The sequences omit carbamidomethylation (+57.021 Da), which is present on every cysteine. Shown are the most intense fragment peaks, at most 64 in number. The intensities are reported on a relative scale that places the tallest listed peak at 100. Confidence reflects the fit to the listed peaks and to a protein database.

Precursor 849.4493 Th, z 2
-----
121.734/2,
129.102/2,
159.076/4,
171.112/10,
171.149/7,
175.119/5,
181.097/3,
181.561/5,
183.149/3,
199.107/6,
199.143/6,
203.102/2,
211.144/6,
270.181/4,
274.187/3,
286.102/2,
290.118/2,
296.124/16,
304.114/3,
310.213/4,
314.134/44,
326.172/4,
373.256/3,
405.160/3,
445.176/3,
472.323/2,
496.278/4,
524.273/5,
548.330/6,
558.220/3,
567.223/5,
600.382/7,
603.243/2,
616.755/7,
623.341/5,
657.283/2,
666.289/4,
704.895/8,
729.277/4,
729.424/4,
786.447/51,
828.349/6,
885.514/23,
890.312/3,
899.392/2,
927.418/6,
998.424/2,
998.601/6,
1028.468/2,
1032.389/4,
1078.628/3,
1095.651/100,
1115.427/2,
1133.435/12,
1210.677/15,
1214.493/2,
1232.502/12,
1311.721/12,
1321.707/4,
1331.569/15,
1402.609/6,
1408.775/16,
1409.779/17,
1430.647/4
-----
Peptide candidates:
#1 TGMPTDPLVGEQVVVR: very strong, 99%
PTMs: none; Monoisotopic mass: 1696.8818 Da; Error: +1.3 ppm; Bonds covered: 14 of 15; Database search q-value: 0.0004; Protein's organism: Homo sapiens; Measured neutral mass: 1696.884 Da; Residues whose order the peaks leave open: T1-G2
Ion assignments: 159.076 -> b2, 171.112 -> PT-CO internal, 171.149 -> VV-CO internal, 175.119 -> y1, 181.097 -> PT-H2O internal, 183.149 -> PL-CO internal, 199.107 -> PT internal, 199.143 -> VV internal, 211.144 -> PL internal, 270.181 -> LVG internal, 274.187 -> y2, 290.118 -> b3, 296.124 -> PTD-H2O internal, 310.213 -> PLV internal, 314.134 -> PTD internal, 326.172 -> DPL internal, 373.256 -> y3, 445.176 -> MPTD internal, 472.323 -> y4, 496.278 -> PLVGE internal, 524.273 -> PTDPL internal, 548.330 -> y10²⁺, 600.382 -> y5, 603.243 -> b6, 623.341 -> PTDPLV internal, 704.895 -> y13²⁺, 729.424 -> y6, 786.447 -> y7, 885.514 -> y8, 998.601 -> y9, 1078.628 -> y10-NH3, 1095.651 -> y10, 1210.677 -> y11, 1311.721 -> y12, 1408.775 -> y13, 1409.779 -> y13 isotope

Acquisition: The analysed material came from Homo sapiens. Digestion enzyme: chymotrypsin. The instrument was Orbitrap Eclipse, and the fragmentation method was HCD.